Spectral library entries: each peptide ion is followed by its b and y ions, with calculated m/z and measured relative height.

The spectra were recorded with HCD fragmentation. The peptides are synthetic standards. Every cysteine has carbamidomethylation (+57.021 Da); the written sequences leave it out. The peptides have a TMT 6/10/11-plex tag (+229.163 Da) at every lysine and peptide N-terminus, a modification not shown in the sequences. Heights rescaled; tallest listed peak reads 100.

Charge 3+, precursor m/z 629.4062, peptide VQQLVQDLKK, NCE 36
1. {329.239, 25} b1
2. {367.270, 4} y2^2+
3. {376.276, 17} y1
4. {423.812, 100} y3^2+
5. {457.297, 14} b2
6. {481.326, 9} y4^2+
7. {545.355, 12} y5^2+
8. {585.356, 21} b3
9. {594.889, 13} y6^2+
10. {651.431, 11} y7^2+
11. {698.440, 21} b4
12. {715.461, 11} y8^2+
13. {733.534, 7} y2
14. {755.971, 9} b9^2+
15. {779.490, 28} y9^2+
16. {797.508, 15} b5
17. {846.618, 7} y3
18. {925.567, 5} b6
19. {961.645, 9} y4
20. {1040.594, 40} b7
21. {1089.703, 12} y5
22. {1153.678, 3} b8
23. {1188.772, 7} y6
24. {1301.856, 3} y7
25. {1557.973, 1} y9

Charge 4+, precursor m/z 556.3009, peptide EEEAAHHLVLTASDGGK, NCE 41
1. {188.642, 2} y1^2+
2. {217.152, 5} y2^2+
3. {245.663, 2} y3^2+
4. {359.213, 3} b1
5. {376.276, 37} y1
6. {433.297, 38} y2
7. {448.719, 21} b6^2+
8. {488.255, 4} b2
9. {490.319, 66} y3
10. {517.249, 100} b7^2+
11. {573.791, 69} b8^2+
12. {605.346, 20} y4
13. {616.309, 1} b16^3+
14. {617.298, 8} b3
15. {623.325, 34} b9^2+
16. {679.867, 4} b10^2+
17. {688.335, 12} b4
18. {692.378, 12} y5
19. {759.372, 34} b5
20. {763.415, 1} y6
21. {895.450, 2} b15^2+
22. {896.431, 50} b6

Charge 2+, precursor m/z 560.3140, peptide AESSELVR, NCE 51
1. {175.119, 100} y1
2. {274.187, 8} y2
3. {301.207, 24} b1
4. {387.271, 15} y3
5. {430.250, 24} b2
6. {516.314, 4} y4
7. {517.282, 27} b3
8. {603.346, 3} y5
9. {604.314, 35} b4
10. {690.378, 9} y6
11. {733.357, 38} b5

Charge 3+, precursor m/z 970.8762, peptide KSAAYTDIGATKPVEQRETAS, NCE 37
1. {337.734, 2} b2^2+
2. {373.252, 5} b3^2+
3. {408.771, 10} b4^2+
4. {490.302, 10} b5^2+
5. {540.826, 8} b6^2+
6. {563.278, 6} y5
7. {587.428, 28} b1
8. {598.340, 100} b7^2+
9. {654.882, 13} b8^2+
10. {674.460, 8} b2
11. {683.393, 20} b9^2+
12. {687.383, 10} y10^2+
13. {691.337, 38} y6
14. {718.911, 11} b10^2+
15. {737.907, 15} y11^2+
16. {745.497, 12} b3
17. {769.435, 6} b11^2+
18. {773.425, 8} y12^2+
19. {801.936, 12} y13^2+
20. {816.534, 12} b4
21. {820.380, 10} y7
22. {858.478, 70} y14^2+
23. {915.992, 4} y15^2+
24. {948.064, 44} b12^2+
25. {966.515, 6} y16^2+
26. {979.598, 10} b5
27. {1016.501, 66} y9
28. {1046.125, 7} b14^2+
29. {1048.047, 3} y17^2+
30. {1080.645, 5} b6
31. {1110.646, 16} b15^2+
32. {1119.084, 3} y19^2+
33. {1162.600, 8} y20^2+
34. {1174.675, 3} b16^2+
35. {1195.672, 59} b7
36. {1308.756, 8} b8
37. {1365.778, 5} b9
38. {1373.759, 5} y10
39. {1436.815, 3} b10
40. {1474.806, 5} y11
41. {1602.865, 7} y13

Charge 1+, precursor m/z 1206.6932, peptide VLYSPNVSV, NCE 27
1. {329.239, 16} b1
2. {442.323, 32} b2
3. {515.282, 14} y5
4. {602.314, 6} y6
5. {605.386, 52} b3
6. {692.418, 100} b4
7. {765.378, 2} y7
8. {789.471, 1} b5
9. {878.462, 5} y8
10. {903.514, 17} b6
11. {1002.582, 43} b7
12. {1089.614, 19} b8

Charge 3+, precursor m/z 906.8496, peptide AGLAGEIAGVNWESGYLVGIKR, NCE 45
1. {175.119, 16} y1
2. {301.207, 18} b1
3. {351.745, 1} y4^2+
4. {358.229, 30} b2
5. {401.279, 1} y5^2+
6. {471.313, 32} b3
7. {532.377, 3} y2
8. {542.350, 27} b4
9. {567.863, 1} y8^2+
10. {599.371, 30} b5
11. {611.379, 2} y9^2+
12. {645.461, 4} y3
13. {702.482, 8} y4
14. {728.414, 100} b6
15. {801.551, 6} y5
16. {841.498, 24} b7
17. {912.535, 17} b8
18. {969.557, 27} b9
19. {1068.625, 5} b10
20. {1077.698, 2} y7
21. {1134.720, 6} y8
22. {1182.668, 6} b11
23. {1221.752, 11} y9
24. {1350.794, 5} y10
25. {1536.874, 2} y11
26. {1650.917, 2} y12

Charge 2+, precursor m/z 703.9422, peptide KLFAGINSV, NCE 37
1. {118.086, 2} y1
2. {205.118, 13} y2
3. {319.161, 5} y3
4. {459.812, 27} b4^2+
5. {488.323, 100} b5^2+
6. {544.865, 37} b6^2+
7. {587.428, 13} b1
8. {601.887, 60} b7^2+
9. {645.403, 13} b8^2+
10. {700.512, 6} b2
11. {847.581, 6} b3
12. {918.618, 5} b4
13. {975.639, 13} b5
14. {1088.723, 4} b6
15. {1202.766, 2} b7

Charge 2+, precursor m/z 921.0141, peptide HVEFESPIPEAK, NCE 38
1. {367.229, 65} b1
2. {376.276, 22} y1
3. {447.313, 33} y2
4. {466.298, 31} b2
5. {479.745, 1} b6^2+
6. {528.272, 1} b7^2+
7. {576.355, 3} y3
8. {595.340, 33} b3
9. {673.408, 100} y4
10. {742.409, 14} b4
11. {786.492, 3} y5
12. {871.451, 23} b5
13. {883.545, 20} y6
14. {958.483, 16} b6
15. {970.577, 11} y7
16. {1055.536, 3} b7
17. {1099.620, 4} y8
18. {1168.620, 11} b8
19. {1246.688, 4} y9
20. {1375.731, 4} y10
21. {1394.715, 2} b10
22. {1474.799, 3} y11

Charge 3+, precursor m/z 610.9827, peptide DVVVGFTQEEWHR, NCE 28
1. {175.119, 25} y1
2. {249.632, 4} y3^2+
3. {312.178, 24} y2
4. {314.154, 3} y4^2+
5. {345.197, 4} b1
6. {378.675, 5} y5^2+
7. {442.704, 12} y6^2+
8. {444.266, 22} b2
9. {493.228, 43} y7^2+
10. {498.257, 31} y3
11. {543.334, 81} b3
12. {566.762, 13} y8^2+
13. {595.273, 20} y9^2+
14. {627.300, 40} y4
15. {642.402, 53} b4
16. {644.807, 8} y10^2+
17. {699.424, 100} b5
18. {756.342, 51} y5
19. {828.915, 5} b12^2+
20. {846.492, 42} b6
21. {884.401, 38} y6
22. {947.540, 12} b7
23. {985.449, 29} y7
24. {1075.599, 2} b8
25. {1132.517, 4} y8
26. {1189.538, 10} y9
27. {1204.641, 2} b9
28. {1288.607, 1} y10
29. {1333.684, 3} b10

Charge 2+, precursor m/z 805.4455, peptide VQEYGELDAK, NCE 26
1. {329.239, 29} b1
2. {376.276, 15} y1
3. {447.313, 100} y2
4. {457.297, 15} b2
5. {562.340, 9} y3
6. {586.340, 26} b3
7. {641.330, 2} y9^2+
8. {675.424, 12} y4
9. {749.403, 15} b4
10. {861.488, 18} y6
11. {935.467, 15} b6
12. {1024.551, 21} y7
13. {1048.551, 8} b7
14. {1153.594, 11} y8
15. {1163.578, 85} b8
16. {1234.615, 8} b9
17. {1281.652, 27} y9

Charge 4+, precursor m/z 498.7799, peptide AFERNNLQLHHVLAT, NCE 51
1. {120.066, 68} y1
2. {191.103, 9} y2
3. {301.207, 16} b1
4. {367.213, 9} b4^2+
5. {424.235, 9} b5^2+
6. {448.276, 10} b2
7. {481.256, 37} b6^2+
8. {537.798, 24} b7^2+
9. {577.318, 13} b3
10. {601.339, 7} b13^3+
11. {601.828, 100} b8^2+
12. {658.370, 15} b9^2+
13. {726.899, 3} b10^2+
14. {733.419, 2} b4
15. {847.462, 1} b5
16. {961.505, 4} b6
17. {1074.589, 5} b7
18. {1202.648, 10} b8
19. {1315.732, 5} b9

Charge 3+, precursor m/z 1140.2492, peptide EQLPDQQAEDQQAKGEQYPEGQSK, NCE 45
1. {359.213, 73} b1
2. {376.276, 9} y1
3. {463.308, 15} y2
4. {487.271, 100} b2
5. {591.366, 4} y3
6. {600.355, 36} b3
7. {648.388, 17} y4
8. {697.408, 2} b4
9. {777.430, 3} y5
10. {812.435, 20} b5
11. {874.483, 26} y6
12. {940.494, 5} b6
13. {1037.547, 6} y7
14. {1068.552, 4} b7
15. {1139.589, 2} b8
16. {1165.605, 2} y8
17. {1351.669, 2} y10
18. {1383.659, 2} b10